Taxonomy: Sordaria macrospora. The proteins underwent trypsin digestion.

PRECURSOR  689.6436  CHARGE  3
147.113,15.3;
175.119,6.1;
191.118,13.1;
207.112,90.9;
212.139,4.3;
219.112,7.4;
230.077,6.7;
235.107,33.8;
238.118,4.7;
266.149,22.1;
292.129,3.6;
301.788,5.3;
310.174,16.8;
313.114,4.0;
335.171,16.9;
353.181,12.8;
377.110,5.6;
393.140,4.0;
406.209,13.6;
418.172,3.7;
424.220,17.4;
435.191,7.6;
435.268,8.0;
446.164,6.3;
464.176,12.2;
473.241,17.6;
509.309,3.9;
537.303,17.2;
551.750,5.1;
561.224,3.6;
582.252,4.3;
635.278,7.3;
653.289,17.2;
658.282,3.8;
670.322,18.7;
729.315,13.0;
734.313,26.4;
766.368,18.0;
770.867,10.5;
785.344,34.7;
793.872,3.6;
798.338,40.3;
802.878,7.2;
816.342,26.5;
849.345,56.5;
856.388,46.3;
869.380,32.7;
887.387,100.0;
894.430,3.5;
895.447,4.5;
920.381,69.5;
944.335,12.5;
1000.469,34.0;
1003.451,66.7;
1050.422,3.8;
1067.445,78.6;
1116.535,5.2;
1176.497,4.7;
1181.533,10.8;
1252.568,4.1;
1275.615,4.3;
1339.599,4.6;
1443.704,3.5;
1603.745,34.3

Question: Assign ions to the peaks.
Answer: 147.11 is y1 +K, 310.17 is y2 +Y, 473.24 is y3 +Y, 734.31 is y5 +NM(ox), 849.35 is y6 +D, 920.38 is y7 +A, 1067.45 is y8 +F, 1603.75 is y14, 235.11 is b2 +AY, 292.13 is b3 +G, 464.18 is b5 +GD, 561.22 is b6 +P, 658.28 is b7 +P, 729.32 is b8 +A, 816.34 is b9 +S, 887.39 is b10 +A, 1000.47 is b11 +I, 670.32 is y5-CH4SO, 785.34 is y6-CH4SO, 1003.45 is y8-CH4SO, 1050.42 is y8-NH3, 1116.54 is y9-CH4SO, 582.25 is y9-NH3++, 793.87 is y14-NH3++, 446.16 is b5-H2O, 798.34 is b9-H2O, 869.38 is b10-H2O, 207.11 is a2, 191.12 is int(FA-CO), 219.11 is int(FA), 230.08 is int(DN), 266.15 is int(PPA), 353.18 is int(PPAS), 377.11 is int(DNM(ox)), 393.14 is int(YGGD), 424.22 is int(PPASA), 537.30 is int(PPASAI)

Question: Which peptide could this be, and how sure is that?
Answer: AYGGDPPASAIFADNM(ox)YYK
How sure: 0.99
Alternatives: none

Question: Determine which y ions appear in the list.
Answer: y1, y2, y3, y5, y6, y7, y8 and y14.